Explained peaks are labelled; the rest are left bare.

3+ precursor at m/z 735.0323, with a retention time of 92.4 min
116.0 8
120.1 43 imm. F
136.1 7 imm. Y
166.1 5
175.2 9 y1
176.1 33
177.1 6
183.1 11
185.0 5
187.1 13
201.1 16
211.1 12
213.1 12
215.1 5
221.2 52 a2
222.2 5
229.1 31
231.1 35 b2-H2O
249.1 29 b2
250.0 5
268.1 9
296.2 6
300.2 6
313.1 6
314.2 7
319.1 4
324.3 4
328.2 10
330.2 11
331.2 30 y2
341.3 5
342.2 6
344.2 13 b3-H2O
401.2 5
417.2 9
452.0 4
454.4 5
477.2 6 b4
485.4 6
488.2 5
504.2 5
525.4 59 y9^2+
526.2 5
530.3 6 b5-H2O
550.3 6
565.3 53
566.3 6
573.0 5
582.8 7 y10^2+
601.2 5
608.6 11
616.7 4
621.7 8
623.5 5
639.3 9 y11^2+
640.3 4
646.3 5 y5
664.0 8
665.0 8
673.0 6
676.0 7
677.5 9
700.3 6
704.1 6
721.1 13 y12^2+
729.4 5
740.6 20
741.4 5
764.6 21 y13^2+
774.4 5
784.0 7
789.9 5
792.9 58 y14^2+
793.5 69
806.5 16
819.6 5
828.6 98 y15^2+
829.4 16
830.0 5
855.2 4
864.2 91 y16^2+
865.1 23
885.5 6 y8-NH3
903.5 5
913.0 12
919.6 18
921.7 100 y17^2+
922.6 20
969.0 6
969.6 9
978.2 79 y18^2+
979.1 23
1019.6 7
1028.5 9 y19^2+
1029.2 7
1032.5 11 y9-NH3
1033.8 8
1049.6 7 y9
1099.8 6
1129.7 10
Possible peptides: {"FTLDAAGSYIDFANASIDRR": "99%"}
PTMs: none
Elemental formula: C97H147N27O32
Precursor mass error: +2.1 ppm
Explained intensity: 52%
Bond coverage: 14 of 19
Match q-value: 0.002
Neutral mass: 2202.075 Da
Residues the ladder does not order: F12-A15, S16-D18

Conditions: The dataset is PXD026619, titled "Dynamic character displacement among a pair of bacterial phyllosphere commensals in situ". Species listed for the study: Rhizobium sp. Leaf68 and Sphingomonas sp. Leaf257. Proteolytic enzyme: trypsin. Setup: Orbitrap Fusion, HCD. Fragment tolerance: 0.5 m/z.